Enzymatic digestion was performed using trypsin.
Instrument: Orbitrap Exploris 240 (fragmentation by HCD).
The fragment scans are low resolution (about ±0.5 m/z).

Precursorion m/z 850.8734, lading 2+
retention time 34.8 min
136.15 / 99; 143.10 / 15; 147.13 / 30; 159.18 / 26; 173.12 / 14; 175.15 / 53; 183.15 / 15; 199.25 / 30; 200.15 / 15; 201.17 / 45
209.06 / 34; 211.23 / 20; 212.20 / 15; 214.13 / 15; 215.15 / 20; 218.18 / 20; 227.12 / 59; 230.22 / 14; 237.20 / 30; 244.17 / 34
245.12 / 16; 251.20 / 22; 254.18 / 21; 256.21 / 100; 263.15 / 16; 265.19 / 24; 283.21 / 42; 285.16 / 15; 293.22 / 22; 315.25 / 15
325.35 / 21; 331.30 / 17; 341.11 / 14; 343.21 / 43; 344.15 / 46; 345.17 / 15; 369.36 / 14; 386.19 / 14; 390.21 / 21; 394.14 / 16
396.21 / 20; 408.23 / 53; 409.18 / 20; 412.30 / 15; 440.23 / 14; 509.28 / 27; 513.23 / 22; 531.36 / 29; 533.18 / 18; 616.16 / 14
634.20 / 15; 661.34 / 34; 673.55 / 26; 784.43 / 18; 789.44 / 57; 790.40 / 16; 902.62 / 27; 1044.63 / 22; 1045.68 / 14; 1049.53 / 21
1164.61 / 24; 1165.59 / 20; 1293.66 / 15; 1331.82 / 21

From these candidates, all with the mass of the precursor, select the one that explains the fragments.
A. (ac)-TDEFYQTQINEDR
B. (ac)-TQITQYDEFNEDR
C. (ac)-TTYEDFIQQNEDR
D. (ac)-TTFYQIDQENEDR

The answer is (ac)-TTYEDFIQQNEDR, option C.

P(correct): 0.99
Peak assignments: 136.15: Y immonium, 227.12: b2-H2O, 789.44: y6, 175.15: y1, 408.23: b3, 661.34: y5, 902.62: y7, 509.28: a4, 1164.61: y9, 390.21: b3-H2O, 1049.53: y8, 409.18: b3 13C, 1165.59: y9 13C, 533.18: y4, 790.40: y6 13C, 1293.66: y10, 634.20: b5-H2O